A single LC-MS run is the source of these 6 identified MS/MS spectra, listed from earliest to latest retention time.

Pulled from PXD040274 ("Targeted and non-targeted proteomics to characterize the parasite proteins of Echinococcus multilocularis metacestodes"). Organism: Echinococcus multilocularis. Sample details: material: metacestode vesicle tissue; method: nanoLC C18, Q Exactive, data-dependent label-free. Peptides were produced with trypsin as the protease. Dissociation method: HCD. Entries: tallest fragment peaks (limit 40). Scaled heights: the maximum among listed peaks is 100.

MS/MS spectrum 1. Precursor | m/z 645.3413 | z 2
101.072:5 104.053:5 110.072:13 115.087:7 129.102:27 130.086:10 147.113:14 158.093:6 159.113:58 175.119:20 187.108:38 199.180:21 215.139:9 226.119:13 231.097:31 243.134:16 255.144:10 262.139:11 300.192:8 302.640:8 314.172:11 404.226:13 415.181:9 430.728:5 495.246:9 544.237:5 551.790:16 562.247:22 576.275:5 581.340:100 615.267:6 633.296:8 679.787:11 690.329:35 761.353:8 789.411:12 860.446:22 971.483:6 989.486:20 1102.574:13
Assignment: SVIEAVKGNEDK picked at isotope +1 (0.99)
Peaks accounted for:
y1 147.113
y2 262.139
y5 562.247
y7 789.411
y8 860.446
y8^2 430.728
y9 989.486
y9^2 495.246
y10 1102.574
y10^2 551.790
b2 187.108
b3 300.192
y1-H2O 129.102
y1-NH3 130.086
y5-H2O 544.237
y9-H2O 971.483
a2 159.113
internal IE-CO 215.139
internal IE 243.134
internal IEA 314.172

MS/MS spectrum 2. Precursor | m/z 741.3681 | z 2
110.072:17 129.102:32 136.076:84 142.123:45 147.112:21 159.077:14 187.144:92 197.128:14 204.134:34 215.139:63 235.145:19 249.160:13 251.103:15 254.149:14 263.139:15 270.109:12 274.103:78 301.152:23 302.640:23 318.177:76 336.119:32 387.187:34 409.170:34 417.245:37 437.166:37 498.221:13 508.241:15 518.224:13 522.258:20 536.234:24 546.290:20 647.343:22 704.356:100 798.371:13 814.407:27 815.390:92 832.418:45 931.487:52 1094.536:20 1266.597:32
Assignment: ITGDYVQGTEVNGK picked at isotope +1 (0.99)
Peaks accounted for:
y1 147.112
y2 204.134
y3 318.177
y4 417.245
y5 546.290
y6 647.343
y7 704.356
y8 832.418
y9 931.487
y10 1094.536
y12 1266.597
b2 215.139
b4 387.187
y1-H2O 129.102
y3-NH3 301.152
y8-H2O 814.407
y8-NH3 815.390
b2-H2O 197.128
b3-H2O 254.149
a2 187.144
internal TG 159.077
internal YV-CO 235.145
internal YV 263.139
internal TGD 274.103
internal GDY 336.119
internal TGDY 437.166
Imm-Y 136.076

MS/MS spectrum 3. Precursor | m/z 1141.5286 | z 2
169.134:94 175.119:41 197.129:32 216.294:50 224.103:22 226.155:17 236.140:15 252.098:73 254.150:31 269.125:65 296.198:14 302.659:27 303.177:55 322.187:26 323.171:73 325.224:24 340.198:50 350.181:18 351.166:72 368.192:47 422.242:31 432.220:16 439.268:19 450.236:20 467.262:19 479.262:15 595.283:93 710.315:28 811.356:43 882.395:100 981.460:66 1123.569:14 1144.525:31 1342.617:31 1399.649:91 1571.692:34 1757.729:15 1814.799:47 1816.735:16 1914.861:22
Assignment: NGPVVGGEGDGPTYVATDYEQR picked at isotope +1 (0.99)
Peaks accounted for:
y1 175.119
y2 303.177
y3 432.220
y4 595.283
y5 710.315
y6 811.356
y8 981.460
y9 1144.525
y11 1342.617
y14 1571.692
y17 1814.799
b3 269.125
b4 368.192
b5 467.262
b10 882.395
b15 1399.649
b3-NH3 252.098
b4-H2O 350.181
b4-NH3 351.166
b5-NH3 450.236
a4 340.198
a5 439.268
internal PV-CO 169.134
internal PV 197.129
internal GPV 254.150
internal PVV 296.198

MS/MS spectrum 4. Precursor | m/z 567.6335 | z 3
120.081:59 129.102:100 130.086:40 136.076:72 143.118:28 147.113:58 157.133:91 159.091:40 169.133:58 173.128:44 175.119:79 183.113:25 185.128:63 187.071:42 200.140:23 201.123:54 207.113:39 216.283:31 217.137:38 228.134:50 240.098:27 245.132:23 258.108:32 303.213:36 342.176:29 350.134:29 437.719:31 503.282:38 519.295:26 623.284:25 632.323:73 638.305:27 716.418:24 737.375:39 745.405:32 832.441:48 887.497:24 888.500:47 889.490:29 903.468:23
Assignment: LNNVGLGEASLEEQVK picked at isotope +1 (0.99)
Peaks accounted for:
y1 147.113
y4 503.282
y5 632.323
y6 745.405
y7 832.441
y8 903.468
b2 228.134
b3 342.176
y1-H2O 129.102
y1-NH3 130.086
a2 200.140
internal GEA-H2O 240.098
internal GEA 258.108

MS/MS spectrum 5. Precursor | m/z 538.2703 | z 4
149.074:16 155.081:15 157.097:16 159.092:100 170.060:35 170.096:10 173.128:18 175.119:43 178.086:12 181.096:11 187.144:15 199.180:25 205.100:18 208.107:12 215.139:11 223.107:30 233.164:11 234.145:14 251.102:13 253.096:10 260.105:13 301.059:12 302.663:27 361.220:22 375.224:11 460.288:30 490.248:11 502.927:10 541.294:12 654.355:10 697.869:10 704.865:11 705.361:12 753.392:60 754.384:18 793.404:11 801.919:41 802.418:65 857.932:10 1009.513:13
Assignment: WTMQPPGWRPEWHVSVR picked at isotope +1 (0.90)
Peaks accounted for:
y1 175.119
y3 361.220
y4 460.288
y8 1009.513
y11^2 704.865
y12^2 753.392
y13^2 801.919
y13-NH3^2 793.404
Imm-W 159.092
y11^2 isotope 705.361
y13^2 isotope 802.418

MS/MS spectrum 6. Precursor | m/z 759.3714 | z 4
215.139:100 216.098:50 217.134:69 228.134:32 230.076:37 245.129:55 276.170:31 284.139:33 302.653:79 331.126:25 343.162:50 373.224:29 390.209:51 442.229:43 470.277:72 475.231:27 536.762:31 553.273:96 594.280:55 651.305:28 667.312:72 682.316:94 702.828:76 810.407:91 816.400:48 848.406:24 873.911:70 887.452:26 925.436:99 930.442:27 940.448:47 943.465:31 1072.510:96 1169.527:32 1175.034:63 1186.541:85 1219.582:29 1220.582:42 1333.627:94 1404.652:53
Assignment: ITPPFKPTC(+57.02)MLDNLAFNFDKEYTNR picked at isotope +2 (0.99)
Peaks accounted for:
y3 390.209
y4 553.273
y5 682.316
y6 810.407
y7 925.436
y8 1072.510
y8^2 536.762
y9 1186.541
y10 1333.627
y10^2 667.312
y11 1404.652
y11^2 702.828
y13^2 816.400
y14^2 873.911
y15^2 930.442
y19^2 1175.034
b2 215.139
y9-NH3 1169.527
internal TN 216.098
internal PF-CO 217.134
internal NL 228.134
internal DN 230.076
internal PF 245.129
internal FK 276.170
internal LDN 343.162
internal PFK 373.224
internal PPFK 470.277